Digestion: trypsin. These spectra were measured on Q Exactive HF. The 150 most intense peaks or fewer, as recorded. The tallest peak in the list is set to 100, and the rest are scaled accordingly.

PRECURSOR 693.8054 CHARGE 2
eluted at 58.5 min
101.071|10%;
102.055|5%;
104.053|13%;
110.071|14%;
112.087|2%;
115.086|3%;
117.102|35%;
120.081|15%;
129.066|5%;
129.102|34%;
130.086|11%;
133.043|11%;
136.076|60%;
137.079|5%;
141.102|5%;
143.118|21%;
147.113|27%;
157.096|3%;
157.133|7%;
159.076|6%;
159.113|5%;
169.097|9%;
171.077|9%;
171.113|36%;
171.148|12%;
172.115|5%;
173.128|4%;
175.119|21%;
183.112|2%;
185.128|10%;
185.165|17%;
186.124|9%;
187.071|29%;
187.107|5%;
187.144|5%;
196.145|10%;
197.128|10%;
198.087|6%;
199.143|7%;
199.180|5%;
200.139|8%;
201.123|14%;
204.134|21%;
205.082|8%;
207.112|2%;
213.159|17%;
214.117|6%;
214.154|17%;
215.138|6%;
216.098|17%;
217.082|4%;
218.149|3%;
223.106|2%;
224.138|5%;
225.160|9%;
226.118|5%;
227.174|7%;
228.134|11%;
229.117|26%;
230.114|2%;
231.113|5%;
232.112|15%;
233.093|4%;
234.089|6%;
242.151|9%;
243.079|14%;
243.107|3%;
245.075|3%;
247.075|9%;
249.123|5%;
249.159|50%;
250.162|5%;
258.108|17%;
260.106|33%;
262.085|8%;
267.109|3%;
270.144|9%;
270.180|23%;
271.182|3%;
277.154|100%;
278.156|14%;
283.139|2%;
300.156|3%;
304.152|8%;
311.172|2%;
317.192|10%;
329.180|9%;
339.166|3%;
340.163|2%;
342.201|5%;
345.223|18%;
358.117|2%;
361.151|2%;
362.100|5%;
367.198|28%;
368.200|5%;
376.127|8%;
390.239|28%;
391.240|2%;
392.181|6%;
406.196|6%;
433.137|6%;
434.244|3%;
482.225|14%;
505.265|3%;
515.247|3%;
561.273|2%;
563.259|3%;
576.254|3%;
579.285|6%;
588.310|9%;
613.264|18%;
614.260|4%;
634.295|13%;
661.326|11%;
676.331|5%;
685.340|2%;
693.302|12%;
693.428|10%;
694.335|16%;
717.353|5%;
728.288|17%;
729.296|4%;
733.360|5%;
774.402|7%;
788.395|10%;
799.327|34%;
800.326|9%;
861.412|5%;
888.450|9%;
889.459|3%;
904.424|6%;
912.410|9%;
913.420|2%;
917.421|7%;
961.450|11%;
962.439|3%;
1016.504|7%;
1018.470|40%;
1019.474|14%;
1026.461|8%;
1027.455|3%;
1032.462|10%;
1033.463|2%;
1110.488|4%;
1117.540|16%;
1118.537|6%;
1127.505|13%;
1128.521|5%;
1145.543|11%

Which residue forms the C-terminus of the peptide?
Lysine, symbol K.

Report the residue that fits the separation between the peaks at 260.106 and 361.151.
The gap comes to 101.045. The residue that fits is threonine (T), residue mass 101.048.

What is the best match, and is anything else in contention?
VC(+57.02)TNIADMDYGK, very high, 99%

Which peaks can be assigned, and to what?
147.113 is y1, 204.134 is y2, 367.198 is y3, 482.225 is y4, 613.264 is y5, 728.288 is y6, 799.327 is y7, 912.410 is y8, 1026.461 is y9, 1127.505 is y10, 260.106 is b2, 361.151 is b3, 129.102 is y1-H2O, 130.086 is y1-NH3, 186.124 is y2-H2O, 187.107 is y2-NH3, 1110.488 is y10-NH3, 232.112 is a2, 300.156 is int. IAD, 311.172 is int. TNI-H2O, 329.180 is int. TNI, 358.117 is int. C(+57.02)TN-H2O, 362.100 is int. DMD, 376.127 is int. C(+57.02)TN, 433.137 is int. ADMD, 104.053 is immonium M, 133.043 is immonium C(cam), 136.076 is immonium Y, 137.079 is immonium Y M+1, 368.200 is y3 M+1, 729.296 is y6 M+1, 800.326 is y7 M+1, 913.420 is y8 M+1, 1027.455 is y9 M+1

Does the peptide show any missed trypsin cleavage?
No missed sites.

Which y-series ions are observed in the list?
y1, y2, y3, y4, y5, y6, y7, y8, y9 and y10.

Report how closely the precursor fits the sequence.
m/z calculated: 693.8050. Resulting error: +0.5 ppm.